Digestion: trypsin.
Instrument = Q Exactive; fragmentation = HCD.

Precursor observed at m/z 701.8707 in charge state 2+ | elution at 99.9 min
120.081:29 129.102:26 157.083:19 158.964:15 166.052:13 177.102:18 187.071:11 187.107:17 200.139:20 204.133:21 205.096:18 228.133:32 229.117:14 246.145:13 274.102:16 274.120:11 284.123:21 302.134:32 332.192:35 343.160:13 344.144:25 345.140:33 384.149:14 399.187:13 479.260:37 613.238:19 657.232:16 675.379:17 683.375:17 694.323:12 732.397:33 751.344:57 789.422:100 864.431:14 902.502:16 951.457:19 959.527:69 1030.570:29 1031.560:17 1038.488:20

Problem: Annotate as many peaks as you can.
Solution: [(120.081, "imm. F"), (129.102, "y1-H2O"), (177.102, "int. FG-CO"), (187.071, "int. DA"), (187.107, "b2"), (204.133, "y2"), (205.096, "int. FG"), (228.133, "int. GLG"), (274.102, "int. SDA"), (284.123, "b3-H2O"), (302.134, "b3"), (332.192, "y4"), (345.140, "int. SDAA"), (479.260, "y5"), (675.379, "y7"), (732.397, "y8"), (789.422, "y9"), (902.502, "y10"), (959.527, "y11"), (1030.570, "y12")]

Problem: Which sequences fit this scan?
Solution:
- VSDAAGLGGPVFGAGK (high, 99%)

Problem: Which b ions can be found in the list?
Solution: b2 and b3.

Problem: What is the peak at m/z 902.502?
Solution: The peak at m/z 902.502 is y10: the last 10 residues (LGGPVFGAGK), charge 1+.

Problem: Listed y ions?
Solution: y2, y4, y5, y7, y8, y9, y10, y11 and y12.